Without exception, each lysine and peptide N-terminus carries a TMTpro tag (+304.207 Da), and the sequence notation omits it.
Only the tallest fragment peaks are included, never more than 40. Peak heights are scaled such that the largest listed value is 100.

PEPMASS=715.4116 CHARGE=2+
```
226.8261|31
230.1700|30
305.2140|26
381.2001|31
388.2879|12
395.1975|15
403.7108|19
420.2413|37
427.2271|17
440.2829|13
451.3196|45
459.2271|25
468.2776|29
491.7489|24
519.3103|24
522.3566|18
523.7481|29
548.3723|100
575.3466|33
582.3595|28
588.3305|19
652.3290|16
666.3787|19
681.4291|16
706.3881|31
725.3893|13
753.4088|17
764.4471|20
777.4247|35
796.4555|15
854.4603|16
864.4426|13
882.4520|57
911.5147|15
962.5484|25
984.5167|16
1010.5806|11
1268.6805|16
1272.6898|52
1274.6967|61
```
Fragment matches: 451.3196 -> y(1) +K | 548.3723 -> y(2) +P | 764.4471 -> y(4) +SE | 911.5147 -> y(5) +F | 1010.5806 -> y(6) +V | 420.2413 -> b(1) +D | 519.3103 -> b(2) +V | 666.3787 -> b(3) +F | 753.4088 -> b(4) +S | 882.4520 -> b(5) +E | 864.4426 -> b(5)-H2O | 854.4603 -> a(5) | 305.2140 -> tag ion
Proposed sequence: DVFSEPK
Probability: 0.99
Modifications: only the fixed ones
Chemical formula: C53[13C]14H106N10[15N]4O19
Calculated mass: 1428.8110 Da
Precursor error: -1.6 ppm
Explained intensity: 37%
Bonds covered: 6 of 6
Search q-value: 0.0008
Organism: Bdellovibrio bacteriovorus
Order not fixed by the main ion series: none
Probable second peptide in the scan: EM[+15.9949]AHQELGMDVMK (3+, m/z 715.03): 582.3595 -> y(2) | 652.3290 -> b(3) | 681.4291 -> y(3) | 796.4555 -> y(4) | 984.5167 -> y(6)

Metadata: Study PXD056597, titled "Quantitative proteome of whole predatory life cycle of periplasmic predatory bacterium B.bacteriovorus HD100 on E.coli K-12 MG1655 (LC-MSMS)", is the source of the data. Sample source (organism): Bdellovibrio bacteriovorus HD100. The study measures the proteome of the predatory bacterium Bdellovibrio bacteriovorus HD100 across its whole predatory life cycle on Escherichia coli K-12 MG1655 prey, sampling from 15 min to 7 h after mixing, plus attack-phase predator and prey-only controls. Each biological replicate (five in total) was TMTpro 18-plex labelled with a pooled reference, then fractionated at high pH before LC-MS/MS. Conditions of this sample: strain: HD100 and K-12 MG1655; material: cell pellet; genotype: wild type; medium: Ca/HEPES buffer. Protein digestion was performed with trypsin. Spectra from Orbitrap Fusion Lumos.